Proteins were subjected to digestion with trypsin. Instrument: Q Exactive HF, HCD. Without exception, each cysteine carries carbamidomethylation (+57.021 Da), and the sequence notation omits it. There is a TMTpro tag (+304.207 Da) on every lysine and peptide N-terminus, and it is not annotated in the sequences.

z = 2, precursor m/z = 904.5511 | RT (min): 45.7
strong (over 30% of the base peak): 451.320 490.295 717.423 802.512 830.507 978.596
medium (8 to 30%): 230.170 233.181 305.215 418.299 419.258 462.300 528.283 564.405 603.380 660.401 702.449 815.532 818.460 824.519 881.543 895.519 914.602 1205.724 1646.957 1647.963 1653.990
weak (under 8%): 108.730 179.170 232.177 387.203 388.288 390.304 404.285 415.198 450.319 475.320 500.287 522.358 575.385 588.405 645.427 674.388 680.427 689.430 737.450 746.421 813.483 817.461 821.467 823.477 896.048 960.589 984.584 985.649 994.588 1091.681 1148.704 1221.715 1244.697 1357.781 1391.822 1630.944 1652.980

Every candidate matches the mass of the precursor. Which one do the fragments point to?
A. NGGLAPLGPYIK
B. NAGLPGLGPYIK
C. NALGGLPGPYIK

C (NALGGLPGPYIK). Matched b and y ions: 10 for A, 11 for B and 17 for C.

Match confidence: near certain
Fragment assignments: 305.22 (intact tag), 415.20 (int PGPY), 419.26 (b1), 451.32 (y1), 462.30 (a2), 490.30 (b2), 528.28 (int PGPYI), 564.41 (y2), 575.39 (a3), 603.38 (b3), 660.40 (b4), 689.43 (a5), 717.42 (b5), 802.51 (a6), 813.48 (b6-17), 824.52 (y4), 830.51 (b6), 881.54 (y5), 978.60 (y6), 984.58 (b8), 1091.68 (y7), 1148.70 (y8), 1205.72 (y9), 1244.70 (b10), 1357.78 (b11)